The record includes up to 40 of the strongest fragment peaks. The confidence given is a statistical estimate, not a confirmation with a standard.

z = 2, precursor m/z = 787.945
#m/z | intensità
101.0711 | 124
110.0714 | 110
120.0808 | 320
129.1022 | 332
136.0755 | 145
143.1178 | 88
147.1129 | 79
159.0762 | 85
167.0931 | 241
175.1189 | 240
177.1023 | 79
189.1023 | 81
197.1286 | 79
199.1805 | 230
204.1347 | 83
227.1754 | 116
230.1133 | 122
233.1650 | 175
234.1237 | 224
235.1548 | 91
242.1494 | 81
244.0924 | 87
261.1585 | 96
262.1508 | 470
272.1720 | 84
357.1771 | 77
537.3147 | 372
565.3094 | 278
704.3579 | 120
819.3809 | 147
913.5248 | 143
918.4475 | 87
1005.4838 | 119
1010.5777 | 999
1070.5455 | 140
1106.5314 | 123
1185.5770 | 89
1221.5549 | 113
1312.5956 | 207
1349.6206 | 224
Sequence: ILSGH[+57.0215]PPLGFLNPR
Reliability: 35%
Measured neutral mass: 1573.875 Da
Annotation:
mz,ion
1010.5777,y9
537.3147,a5
120.0808,Imm-F
565.3094,b5
175.1189,y1
199.1805,a2
913.5248,y8
227.1754,b2
110.0714,Imm-H
272.1720,y2

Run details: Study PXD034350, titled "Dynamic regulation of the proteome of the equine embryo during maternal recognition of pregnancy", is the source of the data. The sample was sourced from Equus caballus. The proteins underwent trypsin digestion. Note that the data were acquired on Q Exactive HF with HCD fragmentation.